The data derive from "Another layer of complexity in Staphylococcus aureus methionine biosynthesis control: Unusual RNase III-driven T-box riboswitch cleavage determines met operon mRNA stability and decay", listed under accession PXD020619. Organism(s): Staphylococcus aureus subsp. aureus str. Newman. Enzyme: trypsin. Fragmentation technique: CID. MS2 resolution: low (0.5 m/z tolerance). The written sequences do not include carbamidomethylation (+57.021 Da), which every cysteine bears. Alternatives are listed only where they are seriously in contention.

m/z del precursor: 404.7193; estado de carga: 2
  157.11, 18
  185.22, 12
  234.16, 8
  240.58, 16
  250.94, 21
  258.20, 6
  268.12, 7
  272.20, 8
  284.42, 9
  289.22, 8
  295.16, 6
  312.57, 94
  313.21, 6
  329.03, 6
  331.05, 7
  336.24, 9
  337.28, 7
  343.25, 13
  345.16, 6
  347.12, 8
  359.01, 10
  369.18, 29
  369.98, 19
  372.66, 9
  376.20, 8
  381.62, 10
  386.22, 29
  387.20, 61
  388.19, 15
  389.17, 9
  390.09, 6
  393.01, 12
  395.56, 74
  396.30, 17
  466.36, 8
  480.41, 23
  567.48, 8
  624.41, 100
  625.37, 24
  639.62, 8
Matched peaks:
y1 or b2	185.22
y2	272.20
y5 2+	284.42
y6 2+ or b7 2+	312.57
y3	343.25
p-H2O 2+	395.56
b5	466.36
y4	480.41
y5	567.48
y6	624.41
y6 iso1	625.37
Rank 1: AIGSHASR[+10.0083]
How sure: 0.99
PTMs: a heavy SILAC label on R8
Mass error: +1.7 ppm
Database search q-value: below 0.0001
Source protein: Rhamnogalacturonase A/B/Epimerase-like pectate lyase domain-containing protein (NWMN_1855, A0A0H3KHK9)
Location: 213-220
Protein's organism: Staphylococcus aureus
Neutral mass: 807.424 Da
Order not fixed by the main ion series: A1-I2, S7-R8